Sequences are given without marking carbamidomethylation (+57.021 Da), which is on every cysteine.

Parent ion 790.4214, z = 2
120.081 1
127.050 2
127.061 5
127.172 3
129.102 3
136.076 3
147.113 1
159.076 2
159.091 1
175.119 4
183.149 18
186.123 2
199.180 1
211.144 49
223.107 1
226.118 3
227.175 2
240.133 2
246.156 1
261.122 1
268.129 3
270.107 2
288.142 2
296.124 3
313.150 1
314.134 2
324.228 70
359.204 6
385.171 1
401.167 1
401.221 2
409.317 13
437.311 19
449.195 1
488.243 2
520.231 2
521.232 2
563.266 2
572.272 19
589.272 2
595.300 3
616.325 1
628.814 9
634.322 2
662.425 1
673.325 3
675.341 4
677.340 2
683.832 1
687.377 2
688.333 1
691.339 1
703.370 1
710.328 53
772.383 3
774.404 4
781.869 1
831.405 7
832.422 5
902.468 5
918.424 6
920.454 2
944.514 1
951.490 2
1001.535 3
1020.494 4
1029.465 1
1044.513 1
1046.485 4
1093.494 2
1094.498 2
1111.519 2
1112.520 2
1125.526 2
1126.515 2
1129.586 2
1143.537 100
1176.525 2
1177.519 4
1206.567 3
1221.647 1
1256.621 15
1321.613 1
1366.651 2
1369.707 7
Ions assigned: 175.119 is y1+ +R | 359.204 is y3+ +PS | 488.243 is y4+ +E | 673.325 is y6+ +GQ | 918.424 is y9+ +SGT | 1046.485 is y10+ +Q | 1143.537 is y11+ +P | 572.272 is y11++ | 1256.621 is y12+ +L | 628.814 is y12++ | 1369.707 is y13+ +I | 211.144 is b2+ +PL | 324.228 is b3+ +I | 437.311 is b4+ +L | 662.425 is b6+ +PQ | 1221.647 is b12+ | 1029.465 is y10-NH3+ | 1125.526 is y11-H2O+ | 1126.515 is y11-NH3+ | 563.266 is y11-H2O++ | 183.149 is a2+ | 409.317 is a4+ | 159.076 is internal-GT | 199.180 is internal-LI-CO | 226.118 is internal-PQ | 227.175 is internal-LI | 296.124 is internal-EPS-H2O | 313.150 is internal-PQS | 314.134 is internal-EPS
Peptide: PLILPQSGTGQEPSR
Match confidence: 99%
Modified residues: none | Calculated monoisotopic mass: 1578.8366 Da | Precursor mass error: -5.3 ppm | Bond coverage: 9 of 14 | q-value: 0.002 | Order not shown by the fragments: P1-L2, S7-T9, G10-Q11, P13-S14

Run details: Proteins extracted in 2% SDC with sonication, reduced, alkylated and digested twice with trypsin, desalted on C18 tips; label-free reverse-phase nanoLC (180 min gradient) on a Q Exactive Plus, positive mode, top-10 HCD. Sample conditions: organism: Synechococcus; treatment: cyanophage infection. Enzyme: trypsin. Fragmentation | HCD.